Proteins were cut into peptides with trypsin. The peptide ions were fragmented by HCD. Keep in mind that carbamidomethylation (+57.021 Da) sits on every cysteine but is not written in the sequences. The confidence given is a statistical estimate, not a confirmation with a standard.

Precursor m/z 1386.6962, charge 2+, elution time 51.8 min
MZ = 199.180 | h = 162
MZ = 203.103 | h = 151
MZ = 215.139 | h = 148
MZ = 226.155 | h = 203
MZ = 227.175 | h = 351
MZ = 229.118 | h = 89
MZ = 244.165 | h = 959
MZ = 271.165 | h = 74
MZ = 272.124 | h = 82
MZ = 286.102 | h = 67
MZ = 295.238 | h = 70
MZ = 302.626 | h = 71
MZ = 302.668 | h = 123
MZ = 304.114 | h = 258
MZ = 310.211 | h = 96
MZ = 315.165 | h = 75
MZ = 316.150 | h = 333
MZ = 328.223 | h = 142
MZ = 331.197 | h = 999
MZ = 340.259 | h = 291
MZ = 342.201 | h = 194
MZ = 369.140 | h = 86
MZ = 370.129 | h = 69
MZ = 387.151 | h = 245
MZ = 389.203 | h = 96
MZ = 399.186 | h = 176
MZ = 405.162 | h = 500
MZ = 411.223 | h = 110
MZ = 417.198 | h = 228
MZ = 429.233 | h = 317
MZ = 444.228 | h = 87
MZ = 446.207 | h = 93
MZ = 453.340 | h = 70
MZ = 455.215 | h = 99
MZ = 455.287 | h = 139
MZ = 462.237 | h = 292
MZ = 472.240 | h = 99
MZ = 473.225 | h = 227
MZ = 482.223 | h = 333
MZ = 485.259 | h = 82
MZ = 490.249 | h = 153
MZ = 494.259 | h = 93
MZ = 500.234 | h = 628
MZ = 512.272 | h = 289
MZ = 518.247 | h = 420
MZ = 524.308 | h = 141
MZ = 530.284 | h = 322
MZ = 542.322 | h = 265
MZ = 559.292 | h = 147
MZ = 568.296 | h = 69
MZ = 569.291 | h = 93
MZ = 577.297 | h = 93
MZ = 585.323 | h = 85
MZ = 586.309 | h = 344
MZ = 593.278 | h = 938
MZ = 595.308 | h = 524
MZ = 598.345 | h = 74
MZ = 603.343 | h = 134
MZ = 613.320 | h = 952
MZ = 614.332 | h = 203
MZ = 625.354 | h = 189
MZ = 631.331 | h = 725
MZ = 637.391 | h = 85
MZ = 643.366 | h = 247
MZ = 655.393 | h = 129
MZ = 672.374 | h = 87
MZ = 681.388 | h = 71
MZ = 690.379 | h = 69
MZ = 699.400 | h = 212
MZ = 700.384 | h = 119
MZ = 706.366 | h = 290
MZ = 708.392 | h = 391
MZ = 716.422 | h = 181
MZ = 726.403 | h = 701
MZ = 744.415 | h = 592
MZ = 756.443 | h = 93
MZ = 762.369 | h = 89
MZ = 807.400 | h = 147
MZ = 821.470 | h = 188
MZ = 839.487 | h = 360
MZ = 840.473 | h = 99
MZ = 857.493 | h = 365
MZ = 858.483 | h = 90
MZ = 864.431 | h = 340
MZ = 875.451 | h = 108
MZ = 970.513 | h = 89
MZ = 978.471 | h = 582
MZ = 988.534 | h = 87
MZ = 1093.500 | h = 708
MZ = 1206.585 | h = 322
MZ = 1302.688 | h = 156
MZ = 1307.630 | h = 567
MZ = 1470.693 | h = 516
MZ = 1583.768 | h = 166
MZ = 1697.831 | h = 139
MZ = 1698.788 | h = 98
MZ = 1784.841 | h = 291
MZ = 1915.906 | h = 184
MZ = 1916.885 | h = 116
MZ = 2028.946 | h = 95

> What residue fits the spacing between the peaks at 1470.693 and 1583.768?
Peak-to-peak difference 113.075; matches leucine or isoleucine (L/I), residue mass 113.084.

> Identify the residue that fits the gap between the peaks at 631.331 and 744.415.
The separation is 113.084, consistent with leucine or isoleucine (L/I) at residue mass 113.084.

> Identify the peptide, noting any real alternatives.
TTSDLLLLMSNLYTLDNGTIMMSPK - very strong

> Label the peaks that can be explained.
y2 244.165, y3 331.197, y4 462.237, y5 593.278, y6 706.366, y7 807.400, y8 864.431, y9 978.471, y10 1093.500, y11 1206.585, y12 1307.630, y13 1470.693, y14 1583.768, y15 1697.831, y16 1784.841, y17 1915.906, y18 2028.946, b2 203.103, b4 405.162, b5 518.247, b6 631.331, b7 744.415, b8 857.493, b9 988.534, b12 1302.688, y2-H2O 226.155, y4-H2O 444.228, b3-H2O 272.124, b4-H2O 387.151, b5-H2O 500.234, b6-H2O 613.320, b7-H2O 726.403, b8-H2O 839.487, b9-H2O 970.513, a5 490.249, a7 716.422, internal-LL-CO 199.180, internal-TL 215.139, internal-LL 227.175, internal-DL 229.118, internal-TSD-H2O 286.102, internal-TSD 304.114, internal-SNL 315.165, internal-SDL 316.150, internal-LLL 340.259, internal-DLL 342.201, internal-TSDL 417.198, internal-SDLL 429.233, internal-LMSN 446.207, internal-LLLL 453.340, internal-DLLL 455.287

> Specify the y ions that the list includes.
y2, y3, y4, y5, y6, y7, y8, y9, y10, y11, y12, y13, y14, y15, y16, y17 and y18.

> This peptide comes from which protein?
UTP--glucose-1-phosphate uridylyltransferase (EmuJ_000843500, A0A068Y7S5), residues 396 to 420.

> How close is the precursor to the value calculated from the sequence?
m/z calculated: 1386.6970. Resulting error: -0.6 ppm.

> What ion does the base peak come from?
m/z 331.197 corresponds to y3, i.e. the last 3 residues (SPK), charge 1+.